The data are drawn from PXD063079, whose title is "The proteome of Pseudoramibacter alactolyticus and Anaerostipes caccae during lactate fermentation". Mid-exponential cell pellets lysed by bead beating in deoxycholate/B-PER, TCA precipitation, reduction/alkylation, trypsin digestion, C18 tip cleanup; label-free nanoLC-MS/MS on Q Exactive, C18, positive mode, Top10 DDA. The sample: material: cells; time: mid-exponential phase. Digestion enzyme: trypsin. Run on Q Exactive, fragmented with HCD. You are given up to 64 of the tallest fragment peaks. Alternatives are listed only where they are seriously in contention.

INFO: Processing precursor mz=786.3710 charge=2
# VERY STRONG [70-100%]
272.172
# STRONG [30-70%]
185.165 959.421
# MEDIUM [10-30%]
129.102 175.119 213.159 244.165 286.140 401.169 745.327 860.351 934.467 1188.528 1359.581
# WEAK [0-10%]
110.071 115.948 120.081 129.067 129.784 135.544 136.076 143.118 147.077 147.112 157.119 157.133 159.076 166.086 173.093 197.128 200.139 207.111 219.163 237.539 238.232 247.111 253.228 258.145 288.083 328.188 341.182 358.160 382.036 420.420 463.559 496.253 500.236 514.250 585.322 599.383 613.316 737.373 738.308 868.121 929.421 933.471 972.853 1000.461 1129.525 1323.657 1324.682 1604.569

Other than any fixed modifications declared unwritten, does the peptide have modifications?
Modifications to report: none.

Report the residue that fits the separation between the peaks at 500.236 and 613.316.
A gap of 113.080 fits leucine or isoleucine (L/I), residue mass 113.084.

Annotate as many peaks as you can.
y(1) +R 175.12, y(2) +P 272.17, y(6) 745.33, y(7) +D 860.35, y(8) +V 959.42, y(10) +GI 1129.53, y(12) +DD 1359.58, b(2) +LV 213.16, b(3) +D 328.19, b(5) +DG 500.24, b(6) +I 613.32, a(2) 185.17, a(6) 585.32, int DGI 286.14, int DDG 288.08, int DDGI 401.17

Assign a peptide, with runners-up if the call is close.
LVDDGIVDGWDDPR (0.99)

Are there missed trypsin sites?
Zero.

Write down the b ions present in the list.
b2, b3, b5 and b6.